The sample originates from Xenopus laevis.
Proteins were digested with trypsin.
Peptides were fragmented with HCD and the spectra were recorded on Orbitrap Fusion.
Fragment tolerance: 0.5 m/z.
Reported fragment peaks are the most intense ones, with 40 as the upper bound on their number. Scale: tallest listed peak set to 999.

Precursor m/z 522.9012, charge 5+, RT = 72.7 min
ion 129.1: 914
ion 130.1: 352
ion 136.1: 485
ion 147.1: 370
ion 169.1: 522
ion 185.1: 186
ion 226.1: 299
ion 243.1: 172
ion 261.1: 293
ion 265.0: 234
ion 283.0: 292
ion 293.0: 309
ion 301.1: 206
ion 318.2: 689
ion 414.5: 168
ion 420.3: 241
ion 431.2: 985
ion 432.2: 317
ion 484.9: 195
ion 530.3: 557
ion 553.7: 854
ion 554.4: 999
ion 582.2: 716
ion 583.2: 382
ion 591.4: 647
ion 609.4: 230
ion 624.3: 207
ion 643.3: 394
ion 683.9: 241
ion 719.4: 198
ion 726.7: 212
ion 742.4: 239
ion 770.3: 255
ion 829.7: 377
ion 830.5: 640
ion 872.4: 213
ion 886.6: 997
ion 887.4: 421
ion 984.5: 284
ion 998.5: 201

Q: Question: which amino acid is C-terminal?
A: Lysine, written K.

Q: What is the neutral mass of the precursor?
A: It is 2609.470 Da, since (m/z − 1.00728) × 5 gives that value.

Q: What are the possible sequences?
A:
1. YELHNLLDKPQLHGIPVLVLGNK 99%

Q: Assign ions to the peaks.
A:
- 129.1: y1-18
- 136.1: imm(Y)
- 147.1: y1
- 243.1: y2-18
- 261.1: y2
- 265.0: a2
- 293.0: b2
- 301.1: y3-17
- 318.2: y3
- 420.3: y8^2
- 431.2: y4
- 432.2: y4 iso1
- 530.3: y5
- 553.7: b14^3
- 591.4: b15^3
- 643.3: y6
- 742.4: y7
- 770.3: b6
- 829.7: b14^2
- 886.6: b15^2
- 984.5: b17^2
- 998.5: b8

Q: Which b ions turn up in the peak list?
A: b2, b6, b8, b14, b15 and b17.

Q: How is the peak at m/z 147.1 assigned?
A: Peak m/z 147.1 -> y1: the last residue (K), charge 1+.

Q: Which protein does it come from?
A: MGC114718 protein (arl10b.L, Q52KX1), residues 109 to 131 (shared; other genes: 1).